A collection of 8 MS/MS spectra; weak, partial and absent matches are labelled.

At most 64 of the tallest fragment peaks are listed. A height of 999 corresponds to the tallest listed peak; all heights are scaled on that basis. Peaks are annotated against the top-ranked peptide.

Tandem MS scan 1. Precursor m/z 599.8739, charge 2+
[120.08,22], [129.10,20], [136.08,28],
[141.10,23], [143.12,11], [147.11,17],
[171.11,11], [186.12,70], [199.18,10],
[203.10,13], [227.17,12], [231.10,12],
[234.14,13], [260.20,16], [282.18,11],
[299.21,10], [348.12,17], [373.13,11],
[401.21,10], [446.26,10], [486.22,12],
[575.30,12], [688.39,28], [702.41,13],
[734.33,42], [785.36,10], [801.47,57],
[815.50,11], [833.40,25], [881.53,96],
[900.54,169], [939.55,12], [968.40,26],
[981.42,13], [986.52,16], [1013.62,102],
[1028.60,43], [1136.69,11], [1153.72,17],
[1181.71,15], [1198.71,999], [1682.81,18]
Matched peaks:
| m/z | ion |
|---|---|
| 147.11 | y1+ +K |
| 260.20 | y2+ +L |
| 446.26 | y4+ +GE |
| 575.30 | y5+ +E |
| 688.39 | y6+ +L |
| 801.47 | y7+ +I |
| 900.54 | y8+ +V |
| 1013.62 | y9+ +L |
| 186.12 | b1+ +[Carbamidomethyl]-K |
| 299.21 | b2+ +L |
| 939.55 | b8+ |
| 129.10 | y1-H2O+ |
| 282.18 | b2-NH3+ |
Candidate: [Carbamidomethyl]-KLVILEGELK
Estimated confidence: likely
Runners-up: K[Carbamidomethyl]LVILEGELK, long shot
Taxon: Mus musculus

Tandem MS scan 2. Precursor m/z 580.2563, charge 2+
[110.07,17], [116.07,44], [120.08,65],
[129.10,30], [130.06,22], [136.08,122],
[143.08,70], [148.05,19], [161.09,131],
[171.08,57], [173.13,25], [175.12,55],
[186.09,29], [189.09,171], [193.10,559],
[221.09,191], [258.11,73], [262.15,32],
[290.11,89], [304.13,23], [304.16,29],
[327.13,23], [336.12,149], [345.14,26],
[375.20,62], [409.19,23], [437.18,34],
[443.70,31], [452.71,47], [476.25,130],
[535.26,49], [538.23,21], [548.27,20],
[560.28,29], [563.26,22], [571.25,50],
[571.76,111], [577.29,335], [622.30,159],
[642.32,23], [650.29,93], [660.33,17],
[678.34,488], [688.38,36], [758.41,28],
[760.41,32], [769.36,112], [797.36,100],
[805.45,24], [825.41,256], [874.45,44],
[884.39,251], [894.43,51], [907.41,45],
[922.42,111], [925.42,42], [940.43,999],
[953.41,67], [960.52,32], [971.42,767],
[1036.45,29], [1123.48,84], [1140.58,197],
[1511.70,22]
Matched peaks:
| m/z | ion |
|---|---|
| 175.12 | y1+ +R |
| 262.15 | y2+ +S |
| 535.26 | y4+ +C[Carbamidomethyl]L |
| 650.29 | y5+ +S[Formyl] |
| 797.36 | y6+ +F |
| 884.39 | y7+ +S |
| 971.42 | y8+ +S |
| 189.09 | b2+ +ST |
| 953.41 | y8-H2O+ |
| 171.08 | b2-H2O+ |
| 258.11 | b3-H2O+ |
| 345.14 | b4-H2O+ |
| 161.09 | a2+ |
| 571.25 | precursor-H2O++ |
| 120.08 | F immonium |
Candidate: STSSFS[Formyl]C[Carbamidomethyl]LSR
Estimated confidence: toss-up
Runners-up: STSS[Formyl]FSC[Carbamidomethyl]LSR, long shot

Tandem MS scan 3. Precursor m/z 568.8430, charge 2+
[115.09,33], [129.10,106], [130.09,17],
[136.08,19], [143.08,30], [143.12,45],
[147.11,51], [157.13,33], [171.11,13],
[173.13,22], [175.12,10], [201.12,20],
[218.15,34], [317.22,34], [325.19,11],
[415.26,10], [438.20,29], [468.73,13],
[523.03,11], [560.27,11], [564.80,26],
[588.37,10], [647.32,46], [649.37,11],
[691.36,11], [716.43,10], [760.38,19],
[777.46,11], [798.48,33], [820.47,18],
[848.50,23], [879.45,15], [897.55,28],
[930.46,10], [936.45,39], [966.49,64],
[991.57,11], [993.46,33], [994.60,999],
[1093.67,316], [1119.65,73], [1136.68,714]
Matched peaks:
| m/z | ion |
|---|---|
| 147.11 | y1+ +K |
| 218.15 | y2+ +A |
| 317.22 | y3+ +V |
| 798.48 | y7+ |
| 897.55 | y8+ +V |
| 994.60 | y9+ +P |
| 143.08 | b1+ +[Carbamyl]-V |
| 820.47 | b7+ |
| 129.10 | y1-H2O+ |
| 130.09 | y1-NH3+ |
| 201.12 | y2-NH3+ |
| 115.09 | a1+ |
| 1136.68 | precursor+ |
| 143.12 | VA-CO internal |
| 171.11 | VA internal |
Candidate: [Carbamyl]-VPVIRPDVAK
Estimated confidence: very likely
Runners-up: -
Modifications: carbamylation on the N-terminus
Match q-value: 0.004
Taxon: Mus musculus

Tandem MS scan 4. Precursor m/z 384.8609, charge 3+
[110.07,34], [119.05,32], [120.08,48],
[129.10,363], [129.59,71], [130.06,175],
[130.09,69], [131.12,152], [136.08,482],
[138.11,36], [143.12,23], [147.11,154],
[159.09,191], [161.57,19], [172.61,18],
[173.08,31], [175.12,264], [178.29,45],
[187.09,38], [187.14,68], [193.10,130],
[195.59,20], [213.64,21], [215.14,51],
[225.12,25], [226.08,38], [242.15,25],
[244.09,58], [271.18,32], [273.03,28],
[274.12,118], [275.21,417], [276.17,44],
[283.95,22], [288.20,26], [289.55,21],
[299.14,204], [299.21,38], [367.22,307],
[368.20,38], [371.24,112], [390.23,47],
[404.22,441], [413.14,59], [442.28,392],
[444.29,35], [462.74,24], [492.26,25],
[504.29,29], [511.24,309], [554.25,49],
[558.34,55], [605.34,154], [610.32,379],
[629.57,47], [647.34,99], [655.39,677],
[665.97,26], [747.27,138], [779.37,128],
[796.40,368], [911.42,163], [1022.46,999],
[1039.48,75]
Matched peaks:
| m/z | ion |
|---|---|
| 147.11 | y1+ +K |
| 275.21 | y2+ +K |
| 138.11 | y2++ |
| 610.32 | y4+ +YD[Carbamidomethyl] |
| 796.40 | y5+ +W |
| 911.42 | y6+ +D |
| 1039.48 | y7+ +Q |
| 242.15 | b2+ +IQ |
| 129.10 | y1-H2O+ |
| 130.09 | y1-NH3+ |
| 129.59 | y2-NH3++ |
| 779.37 | y5-NH3+ |
| 1022.46 | y7-NH3+ |
| 511.24 | y7-H2O++ |
| 225.12 | b2-NH3+ |
| 244.09 | QD internal |
| 136.08 | Y immonium |
| 159.09 | W immonium |
Candidate: IQDWYD[Carbamidomethyl]KK
Estimated confidence: toss-up
Runners-up: -

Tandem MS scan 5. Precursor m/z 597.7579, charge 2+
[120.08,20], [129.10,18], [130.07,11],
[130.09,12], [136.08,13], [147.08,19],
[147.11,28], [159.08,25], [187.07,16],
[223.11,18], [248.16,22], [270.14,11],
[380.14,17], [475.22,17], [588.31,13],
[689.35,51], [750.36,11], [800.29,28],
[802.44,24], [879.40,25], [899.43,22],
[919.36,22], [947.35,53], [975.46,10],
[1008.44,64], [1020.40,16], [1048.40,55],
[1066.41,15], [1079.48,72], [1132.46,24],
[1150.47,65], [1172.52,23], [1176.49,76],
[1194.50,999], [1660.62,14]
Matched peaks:
| m/z | ion |
|---|---|
| 147.11 | y1+ +K |
| 248.16 | y2+ +T |
| 879.40 | y6+ |
| 1008.44 | y7+ +E |
| 1079.48 | y8+ +A |
| 187.07 | b2+ +DA |
| 800.29 | b6+ |
| 947.35 | b7+ +F |
| 1048.40 | b8+ +T |
| 129.10 | y1-H2O+ |
| 130.09 | y1-NH3+ |
| 159.08 | a2+ |
| 919.36 | a7+ |
| 1020.40 | a8+ |
| 1194.50 | precursor+ |
| 120.08 | F immonium |
Candidate: DAEEWFFTK + a sodium ion in place of a proton (+21.982 Da) (site open)
Estimated confidence: very likely
Runners-up: -

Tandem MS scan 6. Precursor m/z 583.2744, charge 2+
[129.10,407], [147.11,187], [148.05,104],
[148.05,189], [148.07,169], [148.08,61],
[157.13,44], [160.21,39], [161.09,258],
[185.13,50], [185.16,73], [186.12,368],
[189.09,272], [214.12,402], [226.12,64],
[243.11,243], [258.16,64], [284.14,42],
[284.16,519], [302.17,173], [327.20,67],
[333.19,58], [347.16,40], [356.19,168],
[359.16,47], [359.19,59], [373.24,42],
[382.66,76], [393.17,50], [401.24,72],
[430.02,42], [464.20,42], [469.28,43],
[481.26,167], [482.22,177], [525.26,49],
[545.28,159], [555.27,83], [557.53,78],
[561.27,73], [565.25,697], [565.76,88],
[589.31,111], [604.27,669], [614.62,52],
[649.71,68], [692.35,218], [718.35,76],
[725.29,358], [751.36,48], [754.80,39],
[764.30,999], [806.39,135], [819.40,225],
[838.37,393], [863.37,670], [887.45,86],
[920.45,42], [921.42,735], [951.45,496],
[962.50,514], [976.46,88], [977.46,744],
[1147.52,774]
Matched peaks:
| m/z | ion |
|---|---|
| 147.11 | y1+ +K |
| 604.27 | y5+ |
| 764.30 | y6+ +C[Carbamidomethyl] |
| 382.66 | y6++ |
| 863.37 | y7+ +V |
| 976.46 | y8+ +L |
| 189.09 | b2+ +ST |
| 302.17 | b3+ +L |
| 401.24 | b4+ +V |
| 561.27 | b5+ +C[Carbamidomethyl] |
| 129.10 | y1-H2O+ |
| 284.16 | b3-H2O+ |
| 161.09 | a2+ |
| 373.24 | a4+ |
| 977.46 | y8+ isotope |
Candidate: STLVC[Carbamidomethyl]PEC[Carbamidomethyl]AK at M+1
Estimated confidence: likely
Runners-up: -

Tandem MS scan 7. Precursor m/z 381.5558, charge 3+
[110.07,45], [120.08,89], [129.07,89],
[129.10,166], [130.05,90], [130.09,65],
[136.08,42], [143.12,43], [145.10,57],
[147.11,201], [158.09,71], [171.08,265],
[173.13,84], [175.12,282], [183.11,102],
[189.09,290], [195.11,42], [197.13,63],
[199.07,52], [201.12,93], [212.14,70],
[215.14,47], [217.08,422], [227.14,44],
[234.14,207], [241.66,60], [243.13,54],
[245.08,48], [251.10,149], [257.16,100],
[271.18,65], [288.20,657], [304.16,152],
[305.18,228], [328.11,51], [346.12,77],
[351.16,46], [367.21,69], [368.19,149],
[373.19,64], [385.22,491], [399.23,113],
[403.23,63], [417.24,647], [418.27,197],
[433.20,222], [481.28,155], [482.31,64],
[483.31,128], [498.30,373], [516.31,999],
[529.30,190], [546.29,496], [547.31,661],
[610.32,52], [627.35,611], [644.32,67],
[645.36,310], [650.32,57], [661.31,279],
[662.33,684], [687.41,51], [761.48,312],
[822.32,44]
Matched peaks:
| m/z | ion |
|---|---|
| 175.12 | y1+ +R |
| 304.16 | y2+ +E |
| 417.24 | y3+ +L |
| 516.31 | y4+ +V |
| 645.36 | y5+ +E |
| 257.16 | b3+ +KAG |
| 385.22 | b4+ +Q |
| 498.30 | b5+ +L |
| 627.35 | b6+ +E |
| 158.09 | y1-NH3+ |
| 399.23 | y3-H2O+ |
| 183.11 | b2-NH3+ |
| 120.08 | b3-H2O++ |
| 367.21 | b4-H2O+ |
| 368.19 | b4-NH3+ |
| 481.28 | b5-NH3+ |
| 610.32 | b6-NH3+ |
Candidate: KAGQLEVLER
Estimated confidence: likely
Runners-up: -

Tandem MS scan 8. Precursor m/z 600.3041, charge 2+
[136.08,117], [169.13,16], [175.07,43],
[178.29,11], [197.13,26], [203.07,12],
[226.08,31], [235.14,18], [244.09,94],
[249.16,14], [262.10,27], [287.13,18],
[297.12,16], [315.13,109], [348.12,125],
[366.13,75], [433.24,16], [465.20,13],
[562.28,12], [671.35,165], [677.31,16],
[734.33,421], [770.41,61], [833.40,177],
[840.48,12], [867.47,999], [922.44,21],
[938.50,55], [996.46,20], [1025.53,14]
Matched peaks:
| m/z | ion |
|---|---|
| 671.35 | y6+ |
| 770.41 | y7+ +V |
| 867.47 | y8+ +P |
| 938.50 | y9+ +A |
| 1025.53 | y10+ +S |
| 175.07 | b2+ +SS |
| 262.10 | b3+ +S |
| 244.09 | b3-H2O+ |
| 315.13 | b4-H2O+ |
| 169.13 | PV-CO internal |
| 197.13 | PV internal |
Candidate: SSSAPVAS[Formyl]PNVR
Estimated confidence: long shot
Runners-up: -

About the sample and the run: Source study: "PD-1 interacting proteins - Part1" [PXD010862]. In terms of species, the sample is from Mus musculus. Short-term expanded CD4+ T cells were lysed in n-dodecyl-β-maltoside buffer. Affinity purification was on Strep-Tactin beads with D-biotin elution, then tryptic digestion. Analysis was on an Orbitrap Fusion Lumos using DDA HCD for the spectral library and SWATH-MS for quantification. Proteins were digested with trypsin. Measurements were performed with Orbitrap Fusion Lumos as the instrument. Fragments with a clear isotope pattern were recalculated as singly charged ions.